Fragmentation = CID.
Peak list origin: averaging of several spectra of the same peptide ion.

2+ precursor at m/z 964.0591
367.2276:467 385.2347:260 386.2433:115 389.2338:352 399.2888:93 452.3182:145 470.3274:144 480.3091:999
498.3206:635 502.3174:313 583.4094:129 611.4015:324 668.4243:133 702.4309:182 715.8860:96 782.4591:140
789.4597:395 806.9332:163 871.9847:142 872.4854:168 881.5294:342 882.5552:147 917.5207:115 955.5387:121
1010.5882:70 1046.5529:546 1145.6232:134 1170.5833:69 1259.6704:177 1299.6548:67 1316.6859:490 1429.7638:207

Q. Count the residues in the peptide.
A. 18 residues in total.

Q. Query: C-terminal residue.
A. Lysine, i.e. K.

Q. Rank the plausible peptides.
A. AIISLIGNVEQSSLILEK (secure)

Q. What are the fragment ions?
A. 367.2276 b4-H2O, 385.2347 b4, 386.2433 b4+i, 389.2338 y3, 470.3274 a5, 480.3091 b5-H2O, 498.3206 b5, 502.3174 y4, 583.4094 a6, 611.4015 b6, 668.4243 b7, 702.4309 y6, 782.4591 b8, 789.4597 y7, 806.9332 y15-NH3(2+), 871.9847 y16(2+), 872.4854 y16(2+)+i, 881.5294 b9, 917.5207 y8, 955.5387 parent-NH3(2+), 1010.5882 b10, 1046.5529 y9, 1145.6232 y10, 1259.6704 y11, 1299.6548 y12-NH3, 1316.6859 y12, 1429.7638 y13